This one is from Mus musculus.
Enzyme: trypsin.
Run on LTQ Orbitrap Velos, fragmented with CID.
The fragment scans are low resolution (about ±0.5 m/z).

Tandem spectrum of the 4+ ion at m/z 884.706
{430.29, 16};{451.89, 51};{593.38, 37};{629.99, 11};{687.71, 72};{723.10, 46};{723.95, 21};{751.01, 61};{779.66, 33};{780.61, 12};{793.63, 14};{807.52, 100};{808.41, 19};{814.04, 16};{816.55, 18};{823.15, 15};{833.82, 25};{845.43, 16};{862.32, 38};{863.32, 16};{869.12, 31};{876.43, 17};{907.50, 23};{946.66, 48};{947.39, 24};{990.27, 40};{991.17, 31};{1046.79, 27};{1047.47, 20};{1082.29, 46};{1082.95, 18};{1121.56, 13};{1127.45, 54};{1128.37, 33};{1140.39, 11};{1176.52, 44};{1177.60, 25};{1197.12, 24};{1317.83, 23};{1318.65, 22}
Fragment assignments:
m/z 451.89: b4++
m/z 629.99: b7++
m/z 687.71: b8++
m/z 723.10: b9++
m/z 779.66: b10++
m/z 814.04: b11-H2O++
m/z 823.15: b11++
m/z 946.66: y12++
m/z 990.27: y13++
m/z 1046.79: y14++
m/z 1082.29: y15++
m/z 1121.56: b22+++
m/z 1317.83: y19++
Sequences that fit:
1. (tmt)-K(tmt)AEDIENDALSPEEQEEC(nem)K(tmt)NYLR (90%)
Modified residues: a TMT 6/10/11-plex tag on the N-terminus, a TMT 6/10/11-plex tag on K1, N-ethylmaleimide on C18 and a TMT 6/10/11-plex tag on K19 | Molecular formula: C143[13C]12H246N35[15N]3O53S | Calculated mass: 3534.7757 Da | Intensity explained: 36% | Backbone bonds with an ion: 7 of 22 | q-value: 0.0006 | From protein: E3 SUMO-protein ligase RanBP2 (Ranbp2, Q9ERU9) | Position in protein: 690-712 | Protein's organism: Mus musculus